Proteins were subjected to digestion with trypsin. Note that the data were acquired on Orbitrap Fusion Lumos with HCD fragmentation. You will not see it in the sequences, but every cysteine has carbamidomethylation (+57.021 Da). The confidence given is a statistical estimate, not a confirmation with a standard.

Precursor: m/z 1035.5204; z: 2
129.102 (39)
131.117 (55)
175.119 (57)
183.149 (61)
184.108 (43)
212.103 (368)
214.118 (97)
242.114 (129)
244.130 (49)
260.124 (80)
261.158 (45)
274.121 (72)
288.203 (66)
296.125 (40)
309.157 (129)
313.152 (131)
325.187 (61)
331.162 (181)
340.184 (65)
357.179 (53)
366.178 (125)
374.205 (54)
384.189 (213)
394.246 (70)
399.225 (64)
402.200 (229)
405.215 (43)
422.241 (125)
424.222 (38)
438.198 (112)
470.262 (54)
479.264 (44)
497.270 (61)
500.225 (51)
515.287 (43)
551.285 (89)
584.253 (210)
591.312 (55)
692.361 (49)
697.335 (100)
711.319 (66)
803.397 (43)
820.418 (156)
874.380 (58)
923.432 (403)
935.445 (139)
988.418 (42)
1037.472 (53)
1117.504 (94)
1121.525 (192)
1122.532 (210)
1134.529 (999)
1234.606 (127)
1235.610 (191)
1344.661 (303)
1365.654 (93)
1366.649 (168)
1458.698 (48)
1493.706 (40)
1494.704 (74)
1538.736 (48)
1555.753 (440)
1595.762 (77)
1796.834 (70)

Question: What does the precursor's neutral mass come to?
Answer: Multiplying (m/z − 1.00728) by 2 gives a neutral mass of 2069.026 Da.

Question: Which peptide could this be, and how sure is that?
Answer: STAAALPNPIPNPEICYNK
Chance of being right: 99%

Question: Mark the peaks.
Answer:
261.158	y2
424.222	y3
584.253	y4
697.335	y5
923.432	y7
1037.472	y8
1134.529	y9
1344.661	y11
1458.698	y12
1555.753	y13
260.124	b3
331.162	b4
402.200	b5
515.287	b6
129.102	y1-18
244.130	y2-17
1117.504	y9-17
1538.736	y13-17
242.114	b3-18
313.152	b4-18
384.189	b5-18
497.270	b6-18
374.205	a5
184.108	PN-28 internal
212.103	PN internal
214.118	AAA internal
274.121	IC internal
309.157	PNP internal
325.187	LPN internal
422.241	LPNP internal
438.198	PNPE internal
551.285	PNPEI internal
711.319	PNPEIC internal

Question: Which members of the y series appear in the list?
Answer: y2, y3, y4, y5, y7, y8, y9, y11, y12 and y13.

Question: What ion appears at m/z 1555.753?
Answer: Peak m/z 1555.753 -> y13: the last 13 residues (PNPIPNPEICYNK), charge 1+.

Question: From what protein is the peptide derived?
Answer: Aldehyde dehydrogenase X, mitochondrial (Aldh1b1, Q9CZS1), residues 22 to 40.

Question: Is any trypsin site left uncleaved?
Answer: None were missed.